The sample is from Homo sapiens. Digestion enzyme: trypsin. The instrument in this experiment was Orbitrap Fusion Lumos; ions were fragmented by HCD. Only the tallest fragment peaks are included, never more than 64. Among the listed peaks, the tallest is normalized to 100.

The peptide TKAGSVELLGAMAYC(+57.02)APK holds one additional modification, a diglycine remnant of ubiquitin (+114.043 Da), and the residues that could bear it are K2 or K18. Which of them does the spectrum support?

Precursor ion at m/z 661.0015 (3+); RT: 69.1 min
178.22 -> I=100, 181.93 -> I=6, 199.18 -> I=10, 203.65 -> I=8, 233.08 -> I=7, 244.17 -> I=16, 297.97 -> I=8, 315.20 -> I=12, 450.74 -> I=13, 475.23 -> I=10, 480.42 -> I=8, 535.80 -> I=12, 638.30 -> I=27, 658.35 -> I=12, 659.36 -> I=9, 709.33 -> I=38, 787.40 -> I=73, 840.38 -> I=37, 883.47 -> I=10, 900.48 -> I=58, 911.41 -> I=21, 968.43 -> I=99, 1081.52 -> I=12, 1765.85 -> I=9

K2 fits b7 at 787.40, b8 at 900.48 and y9 at 968.43; the alternative, K18, fails to. K2 bears the modification, and the peptide is TK(+114.04)AGSVELLGAMAYC(+57.02)APK.

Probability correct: 0.99
Interpreted peaks: y2 244.17, y3 315.20, y4 475.23, y5 638.30, y6 709.33, y7 840.38, y8 911.41, y9 968.43, y10 1081.52, b6 658.35, b7 787.40, b8 900.48, b8 2+ 450.74, b10 2+ 535.80